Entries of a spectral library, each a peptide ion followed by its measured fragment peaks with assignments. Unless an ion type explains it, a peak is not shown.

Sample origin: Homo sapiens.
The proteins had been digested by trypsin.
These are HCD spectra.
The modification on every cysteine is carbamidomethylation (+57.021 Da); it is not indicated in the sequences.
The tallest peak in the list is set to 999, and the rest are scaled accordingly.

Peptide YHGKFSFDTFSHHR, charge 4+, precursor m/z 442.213
110.072	815	H immonium
120.082	999	F immonium
136.077	833	Y immonium
156.593	68	y2²⁺
175.120	538	y1
186.124	135	GK internal
195.089	113	HG internal
207.114	281	FS-CO internal
225.123	177	y3²⁺
235.109	177	FS internal
263.104	86	FD internal
268.640	98	y4²⁺
273.136	219	a2
295.154	67	y2-NH3
301.131	617	b2
312.180	689	y2
323.184	71	HGK internal
342.174	155	y5²⁺
392.698	379	y6²⁺
401.447	523	y13⁴⁺
401.697	402	y13⁴⁺ iso1
437.711	73	prec-H2O⁴⁺
437.961	82	prec-NH3⁴⁺
438.211	99	prec-NH3⁴⁺ iso1
449.240	418	y3
450.210	402	y7²⁺
489.241	83	y12³⁺
489.576	91	y12³⁺ iso1
518.263	82	y4-H2O
519.250	65	y4-NH3
523.748	284	y8²⁺
534.927	247	y13³⁺
536.274	606	y4
558.255	88	y9-H2O²⁺
567.263	289	y9²⁺
631.792	65	y10-H2O²⁺
632.295	79	y10-H2O²⁺ iso1
640.799	248	y10²⁺
683.342	321	y5
784.389	210	y6
899.417	220	y7
Certainty: firm, 99%

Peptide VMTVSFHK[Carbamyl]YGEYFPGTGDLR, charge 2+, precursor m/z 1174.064
175.119	119	y1
203.121	63	a2
231.116	93	b2
285.135	58	FH internal
288.203	999	y2
314.153	115	b3-H2O
332.163	123	b3
413.222	73	b4-H2O
460.250	63	y4
500.254	79	b5-H2O
618.315	49	y6
698.349	34	y7-NH3
715.371	804	y7
774.396	106	a7
784.382	68	b7-H2O
802.393	151	b7
841.896	66	y14²⁺
862.441	231	y8
893.926	62	b15²⁺
956.463	34	b8-NH3
973.492	171	b8
1025.505	234	y9
1136.569	136	b9
1165.550	271	prec-NH3²⁺
1166.048	532	prec-NH3²⁺ iso1
1211.566	453	y11
1322.628	85	b11
1374.629	667	y12
1485.688	101	b12
1528.693	122	y13-NH3
1545.741	115	y13
1615.735	57	b13-NH3
1632.765	106	b13
1665.759	67	y14-NH3
1682.798	112	y14
1916.897	34	y16
2059.931	33	b18
Certainty: good, 95%

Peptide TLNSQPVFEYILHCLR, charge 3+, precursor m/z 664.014
175.119	149	y1
187.144	999	a2
197.129	126	b2-H2O
199.180	52	IL-CO internal
202.083	62	NS internal
215.139	311	b2
216.098	67	SQ internal
227.175	58	IL internal
228.133	48	LN internal
277.118	56	FE internal
329.183	48	b3
330.141	82	NSQ internal
448.235	143	y3
473.235	70	PVFE internal
585.287	343	y4
698.372	314	y5
723.879	548	y11²⁺
778.904	72	y12-H2O²⁺
779.388	73	y12-NH3²⁺
811.466	137	y6
974.516	231	y7
1103.567	237	y8
1250.628	261	y9
1446.739	263	y11
Certainty: firm, 99%

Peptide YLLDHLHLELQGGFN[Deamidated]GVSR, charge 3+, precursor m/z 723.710
175.119	165	y1
243.134	56	LE internal
249.159	594	a2
251.150	142	HL internal
277.155	372	b2
366.176	135	LDH internal
418.240	734	y4
446.735	131	b7²⁺
452.715	157	y9-H2O²⁺
479.261	63	LLDH internal
503.280	57	b8²⁺
533.268	384	y5
567.799	617	b9²⁺
624.342	152	b10²⁺
680.338	129	y6
708.370	185	b12-NH3²⁺
737.359	193	y7
755.406	166	b6
794.379	999	y8
864.467	60	a7
890.439	111	y16²⁺
892.464	170	b7
905.415	184	y9-NH3
922.437	273	y9
937.971	57	y17-H2O²⁺
938.478	116	y17-NH3²⁺
946.984	235	y17²⁺
1035.528	213	y10
1134.585	170	b9
1164.563	117	y11
1247.670	102	b10
1277.636	59	y12
1414.702	96	y13
Certainty: firm, 99%

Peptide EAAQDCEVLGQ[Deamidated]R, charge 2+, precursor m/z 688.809
173.092	352	a2
175.118	252	y1
183.077	77	b2-H2O
200.103	225	AQ internal
201.087	144	b2
254.113	75	b3-H2O
271.139	148	AAQ internal
361.183	474	y3
474.269	377	y4
497.196	78	b5-H2O
544.245	147	y9-H2O²⁺
573.334	248	y5
702.380	259	y6
862.405	429	y7
977.433	999	y8
1088.472	206	y9-NH3
1105.500	318	y9
1176.519	255	y10
Certainty: firm, 99%